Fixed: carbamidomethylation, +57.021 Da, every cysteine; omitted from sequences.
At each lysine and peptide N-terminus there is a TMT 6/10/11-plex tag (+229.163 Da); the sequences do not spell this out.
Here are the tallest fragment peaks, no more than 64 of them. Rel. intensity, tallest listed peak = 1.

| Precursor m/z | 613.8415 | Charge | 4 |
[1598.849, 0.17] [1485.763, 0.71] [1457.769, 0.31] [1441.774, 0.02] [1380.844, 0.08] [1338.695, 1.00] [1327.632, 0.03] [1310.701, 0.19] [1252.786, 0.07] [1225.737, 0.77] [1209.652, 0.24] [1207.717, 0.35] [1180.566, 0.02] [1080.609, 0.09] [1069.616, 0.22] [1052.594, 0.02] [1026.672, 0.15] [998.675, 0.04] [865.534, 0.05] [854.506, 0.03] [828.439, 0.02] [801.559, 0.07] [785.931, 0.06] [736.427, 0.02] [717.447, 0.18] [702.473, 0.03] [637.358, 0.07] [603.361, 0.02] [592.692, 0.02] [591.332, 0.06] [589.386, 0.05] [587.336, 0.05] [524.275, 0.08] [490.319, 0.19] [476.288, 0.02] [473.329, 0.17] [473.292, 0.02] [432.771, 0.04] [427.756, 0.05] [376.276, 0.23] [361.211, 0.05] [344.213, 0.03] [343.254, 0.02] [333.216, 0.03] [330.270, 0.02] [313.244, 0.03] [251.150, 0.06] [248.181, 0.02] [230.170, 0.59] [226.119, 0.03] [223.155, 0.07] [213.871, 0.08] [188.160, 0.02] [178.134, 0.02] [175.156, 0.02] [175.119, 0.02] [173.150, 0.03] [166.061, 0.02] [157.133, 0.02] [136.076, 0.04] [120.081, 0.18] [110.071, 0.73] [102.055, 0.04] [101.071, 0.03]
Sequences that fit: {"NYKSEEEFIHINNK": "very high, 99%"}
Calculated monoisotopic mass: 2451.3367 Da | Mass error: +0.1 ppm | Intensity explained: 64% | Bonds covered: 11 of 13 | Protein: Lysine--tRNA ligase (KARS1, Q15046) | Position in protein: 162-175
Peaks accounted for:
m/z 102.055: Imm-E
m/z 110.071: Imm-H
m/z 120.081: Imm-F
m/z 136.076: Imm-Y
m/z 223.155: int(IH-28)
m/z 230.170: intact tag
m/z 251.150: int(IH)
m/z 344.213: b1
m/z 376.276: y1
m/z 427.756: y5^2
m/z 432.771: b3^2
m/z 473.292: y2-17
m/z 476.288: b4^2
m/z 490.319: y2
m/z 587.336: y3-17
m/z 717.447: y4
m/z 854.506: y5
m/z 1080.609: b5
m/z 1209.652: b6
m/z 1310.701: a7
m/z 1338.695: b7
m/z 1457.769: a8
m/z 1485.763: b8
m/z 1598.849: b9

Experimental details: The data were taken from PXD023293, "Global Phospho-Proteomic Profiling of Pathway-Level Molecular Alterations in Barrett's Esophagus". Sample species: Homo sapiens. Recorded for this sample: material: esophageal biopsy; multiplexed: Barrett's esophagus, paired adjacent normal and non-Barrett's control biopsies. Proteins were digested with trypsin. Recorded on Q Exactive HF-X. These are deconvoluted peaks, so an ion of higher charge, the precursor included, can appear at its 1+ m/z.